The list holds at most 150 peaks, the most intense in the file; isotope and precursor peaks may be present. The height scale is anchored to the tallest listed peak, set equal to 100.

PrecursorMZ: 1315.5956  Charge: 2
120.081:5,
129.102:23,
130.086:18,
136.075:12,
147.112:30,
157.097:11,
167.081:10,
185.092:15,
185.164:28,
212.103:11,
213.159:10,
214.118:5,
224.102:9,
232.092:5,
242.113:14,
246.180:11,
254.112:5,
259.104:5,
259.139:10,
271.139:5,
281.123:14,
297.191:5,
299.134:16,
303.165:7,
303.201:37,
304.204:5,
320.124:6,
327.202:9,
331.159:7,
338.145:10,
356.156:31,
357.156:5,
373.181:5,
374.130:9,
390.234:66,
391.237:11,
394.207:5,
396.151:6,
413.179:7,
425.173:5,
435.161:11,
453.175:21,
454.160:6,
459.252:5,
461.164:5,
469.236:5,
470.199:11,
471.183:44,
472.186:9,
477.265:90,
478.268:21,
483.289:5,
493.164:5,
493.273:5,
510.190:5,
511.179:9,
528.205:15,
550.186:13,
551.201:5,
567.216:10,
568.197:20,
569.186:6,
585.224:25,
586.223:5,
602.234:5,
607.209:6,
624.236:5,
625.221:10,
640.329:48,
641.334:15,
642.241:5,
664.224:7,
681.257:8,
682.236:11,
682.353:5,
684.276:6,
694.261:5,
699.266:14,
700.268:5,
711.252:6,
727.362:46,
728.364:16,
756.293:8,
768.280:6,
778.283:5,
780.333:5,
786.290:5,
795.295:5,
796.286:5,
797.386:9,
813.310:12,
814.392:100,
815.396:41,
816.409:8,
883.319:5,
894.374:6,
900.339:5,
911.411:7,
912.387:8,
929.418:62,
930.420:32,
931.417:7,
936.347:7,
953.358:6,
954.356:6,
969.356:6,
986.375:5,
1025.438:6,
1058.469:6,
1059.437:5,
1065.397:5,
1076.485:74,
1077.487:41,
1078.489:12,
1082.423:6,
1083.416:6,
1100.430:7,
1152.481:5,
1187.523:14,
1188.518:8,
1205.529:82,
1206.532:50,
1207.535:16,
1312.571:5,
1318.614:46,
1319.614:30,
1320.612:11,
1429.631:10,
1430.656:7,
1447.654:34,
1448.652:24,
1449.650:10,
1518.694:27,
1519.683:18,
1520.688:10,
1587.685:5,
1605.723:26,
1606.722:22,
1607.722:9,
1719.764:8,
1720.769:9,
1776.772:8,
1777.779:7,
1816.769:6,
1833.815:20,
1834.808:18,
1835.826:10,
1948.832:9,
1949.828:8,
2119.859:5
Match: LVGGPSGNDGGNSAEIEFDSSYSSGVK - 0.99
Modifications: none | Chemical formula: C110H168N30O45 | Calculated mass: 2629.1780 Da | Bond coverage: 21 of 26 | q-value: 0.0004 | Specificity: one end was not made by the enzyme
Ion assignments:
147.11: y1
246.18: y2
303.20: y3
390.23: y4
477.27: y5
640.33: y6
727.36: y7
814.39: y8
929.42: y9
1076.49: y10
1205.53: y11
1318.61: y12
1447.65: y13
1518.69: y14
1605.72: y15
1719.76: y16
1776.77: y17
1833.82: y18
1948.83: y19
213.16: b2
327.20: b4
682.35: b8
911.41: b11
1312.57: b15
129.10: y1-H2O
130.09: y1-NH3
459.25: y5-H2O
912.39: y9-NH3
1058.47: y10-H2O
1187.52: y11-H2O
493.27: b6-H2O
185.16: a2
157.10: int(VG)
167.08: int(PS-H2O)
185.09: int(PS)
212.10: int(GGP)
214.12: int(VGG)
224.10: int(GPS-H2O)
232.09: int(SSG)
242.11: int(GPS)
259.10: int(SGN)
299.13: int(GGPS)
331.16: int(SSGV)
356.16: int(PSGN)
374.13: int(SGND)
471.18: int(PSGND)
528.21: int(PSGNDG)
120.08: imm. F
136.08: imm. Y
304.20: y3 isotope
357.16: int(PSGN) isotope
391.24: y4 isotope
472.19: int(PSGND) isotope
478.27: y5 isotope
641.33: y6 isotope
728.36: y7 isotope
815.40: y8 isotope
930.42: y9 isotope
931.42: y9 2nd isotope
1077.49: y10 isotope
1078.49: y10 2nd isotope
1188.52: y11-H2O isotope
1206.53: y11 isotope
1207.54: y11 2nd isotope
1319.61: y12 isotope
1320.61: y12 2nd isotope
1448.65: y13 isotope
1449.65: y13 2nd isotope
1606.72: y15 isotope
1607.72: y15 2nd isotope
1720.77: y16 isotope
1777.78: y17 isotope
1834.81: y18 isotope
1835.83: y18 2nd isotope
1949.83: y19 isotope

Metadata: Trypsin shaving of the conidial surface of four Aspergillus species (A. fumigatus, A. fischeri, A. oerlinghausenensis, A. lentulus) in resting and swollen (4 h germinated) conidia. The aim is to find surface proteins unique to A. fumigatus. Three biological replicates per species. Sample details: material: conidial surface peptides (trypsin shaving); medium: potato dextrose agar. Protease for the digest: trypsin. Instrument of acquisition: Q Exactive HF.